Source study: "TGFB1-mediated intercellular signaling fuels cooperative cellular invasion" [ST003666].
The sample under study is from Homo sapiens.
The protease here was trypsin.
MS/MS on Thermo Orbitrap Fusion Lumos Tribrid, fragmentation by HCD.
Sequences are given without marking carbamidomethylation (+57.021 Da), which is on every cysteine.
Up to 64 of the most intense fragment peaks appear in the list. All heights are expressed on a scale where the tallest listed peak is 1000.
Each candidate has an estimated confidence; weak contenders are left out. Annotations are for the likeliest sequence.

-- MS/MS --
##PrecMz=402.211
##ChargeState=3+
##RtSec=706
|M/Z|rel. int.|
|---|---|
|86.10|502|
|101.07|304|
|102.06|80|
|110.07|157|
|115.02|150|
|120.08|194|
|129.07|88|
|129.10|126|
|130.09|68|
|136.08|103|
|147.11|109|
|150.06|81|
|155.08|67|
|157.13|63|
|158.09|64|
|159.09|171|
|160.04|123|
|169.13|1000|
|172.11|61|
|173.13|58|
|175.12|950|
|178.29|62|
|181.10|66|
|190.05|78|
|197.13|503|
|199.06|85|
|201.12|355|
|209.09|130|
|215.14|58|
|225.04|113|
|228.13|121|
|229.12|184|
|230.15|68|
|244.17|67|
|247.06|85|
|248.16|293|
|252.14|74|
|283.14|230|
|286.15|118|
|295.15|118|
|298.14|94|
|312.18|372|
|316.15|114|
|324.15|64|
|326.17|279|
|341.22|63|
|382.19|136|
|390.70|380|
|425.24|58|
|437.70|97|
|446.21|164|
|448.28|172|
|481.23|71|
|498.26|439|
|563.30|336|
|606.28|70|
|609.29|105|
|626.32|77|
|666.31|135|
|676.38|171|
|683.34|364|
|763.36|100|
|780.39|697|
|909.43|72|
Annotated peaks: 175.12 (y1), 312.18 (y2), 498.26 (y3), 626.32 (y4), 683.34 (y5), 780.39 (y6), 390.70 (y6 2+), 909.43 (y7), 197.13 (b2), 425.24 (b4), 158.09 (y1-NH3), 295.15 (y2-NH3), 481.23 (y3-NH3), 609.29 (y4-NH3), 666.31 (y5-NH3), 763.36 (y6-NH3), 382.19 (y6-NH3 2+), 446.21 (y7-H2O 2+), 169.13 (a2), 155.08 (internal PG), 201.12 (internal VE-CO), 229.12 (internal VE), 283.14 (internal PGQ), 324.15 (internal WH), 326.17 (internal PVE), 606.28 (internal PGQWH), 101.07 (imm(Q)), 102.06 (imm(E)), 110.07 (imm(H)), 159.09 (imm(W))
Putative peptide: VPVEPGQWHR (very high, 99%)
Mods: none
Chemical formula: C55H81N17O14
Calculated mass: 1203.6149 Da
Backbone bonds with an ion: 8 of 9
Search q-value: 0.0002
From protein: Agrin (AGRN, O00468)
Residues: 1447-1456
Species: Homo sapiens
Residues the ladder does not order: V1-P2